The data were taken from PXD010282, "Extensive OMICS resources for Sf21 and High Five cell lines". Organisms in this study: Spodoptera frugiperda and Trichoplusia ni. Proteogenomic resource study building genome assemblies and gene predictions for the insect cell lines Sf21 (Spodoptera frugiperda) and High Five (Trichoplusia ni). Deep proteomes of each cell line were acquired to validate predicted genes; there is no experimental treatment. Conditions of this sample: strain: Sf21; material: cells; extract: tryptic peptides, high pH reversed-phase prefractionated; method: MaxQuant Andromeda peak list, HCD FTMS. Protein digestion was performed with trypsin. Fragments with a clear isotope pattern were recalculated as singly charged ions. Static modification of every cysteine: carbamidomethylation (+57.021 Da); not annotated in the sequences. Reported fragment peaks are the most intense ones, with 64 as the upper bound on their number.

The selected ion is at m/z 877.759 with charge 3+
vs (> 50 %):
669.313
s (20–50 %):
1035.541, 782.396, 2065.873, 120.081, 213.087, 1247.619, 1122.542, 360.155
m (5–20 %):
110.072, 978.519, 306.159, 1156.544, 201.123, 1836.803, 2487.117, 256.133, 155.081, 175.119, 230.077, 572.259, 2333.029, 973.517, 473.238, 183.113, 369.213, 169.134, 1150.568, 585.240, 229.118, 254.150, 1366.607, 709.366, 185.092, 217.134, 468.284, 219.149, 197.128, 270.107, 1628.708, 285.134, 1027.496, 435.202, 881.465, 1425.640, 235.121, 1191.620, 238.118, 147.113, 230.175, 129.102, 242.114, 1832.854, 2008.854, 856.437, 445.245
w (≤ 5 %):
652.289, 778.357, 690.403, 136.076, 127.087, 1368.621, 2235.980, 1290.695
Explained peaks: 175.119: y1; 306.159: y2; 435.202: y3; 572.259: y4; 669.313: y5; 782.396: y6; 881.465: y7; 978.519: y8; 1035.541: y9; 1150.568: y10; 1247.619: y11; 229.118: b2; 652.289: y5-NH3; 1832.854: b17-NH3; 201.123: a2; 127.087: GP-CO internal; 155.081: GP internal; 169.134: PV-CO internal; 185.092: DP-CO internal; 197.128: PV internal; 213.087: DP internal; 235.121: PH internal; 254.150: GPV internal; 270.107: PDG internal; 285.134: HF internal; 360.155: PDF internal; 473.238: PDFL internal; 709.366: PDFLVH internal; 110.072: immonium H; 120.081: immonium F
Candidate: LDPDFLVHFGNEPDGPVLPHEMR (prob. 0.99)
Molecular formula: C119H175N31O35S; Explained intensity: 62%